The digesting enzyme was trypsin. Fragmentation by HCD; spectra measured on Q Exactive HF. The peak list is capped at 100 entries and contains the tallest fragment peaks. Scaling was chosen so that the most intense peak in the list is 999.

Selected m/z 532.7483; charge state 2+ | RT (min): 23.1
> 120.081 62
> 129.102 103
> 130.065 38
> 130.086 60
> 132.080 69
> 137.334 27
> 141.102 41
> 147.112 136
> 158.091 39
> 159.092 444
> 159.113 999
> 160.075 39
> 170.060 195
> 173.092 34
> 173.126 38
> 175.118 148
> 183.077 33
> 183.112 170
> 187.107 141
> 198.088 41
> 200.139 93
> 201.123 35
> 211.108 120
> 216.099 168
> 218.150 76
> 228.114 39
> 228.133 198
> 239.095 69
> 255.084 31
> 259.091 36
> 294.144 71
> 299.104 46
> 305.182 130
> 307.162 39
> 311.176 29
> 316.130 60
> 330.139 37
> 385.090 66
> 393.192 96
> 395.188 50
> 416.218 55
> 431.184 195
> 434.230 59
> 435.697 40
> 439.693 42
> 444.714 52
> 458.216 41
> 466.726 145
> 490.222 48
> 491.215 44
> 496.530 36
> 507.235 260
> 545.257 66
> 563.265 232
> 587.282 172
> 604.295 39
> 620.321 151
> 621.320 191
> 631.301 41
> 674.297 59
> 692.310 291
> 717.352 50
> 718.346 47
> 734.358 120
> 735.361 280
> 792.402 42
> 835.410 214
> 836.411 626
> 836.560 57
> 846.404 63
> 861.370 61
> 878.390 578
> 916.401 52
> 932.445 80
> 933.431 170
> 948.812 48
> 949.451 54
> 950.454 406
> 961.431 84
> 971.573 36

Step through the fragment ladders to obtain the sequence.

The neutral mass calculated from the precursor m/z 532.7483 and charge 2+ is 1063.482 Da.

The y series is read from the C-terminus and starts from water plus a proton (19.018):
y1 147.112: +128.094 = K
y2 218.150: +71.038 = A
y3 305.182: +87.032 = S
y4 434.230: +129.048 = E
y5 563.265: +129.035 = E
y6 692.310: +129.045 = E
y7 878.390: +186.080 = W
Subtract the last y ion from the whole peptide (MH+): 186.10 = a gap, perhaps S + V

That gives <186.10>WEEESAK; these steps do not settle the rest.

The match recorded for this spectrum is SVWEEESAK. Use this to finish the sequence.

Gap 186.10 -> SV (186.100)
Peptide mass: 1063.482 Da (calculated).

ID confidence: near certain, 99%
Fragment assignments:
129.102 y1-H2O
130.086 y1-NH3
147.112 y1
159.092 immonium W
159.113 a2
187.107 b2
200.139 y2-H2O
201.123 y2-NH3
218.150 y2
305.182 y3
416.218 y4-H2O
431.184 y7-NH3^2
434.230 y4
439.693 y7^2
545.257 y5-H2O
563.265 y5
674.297 y6-H2O
692.310 y6
861.370 y7-NH3
878.390 y7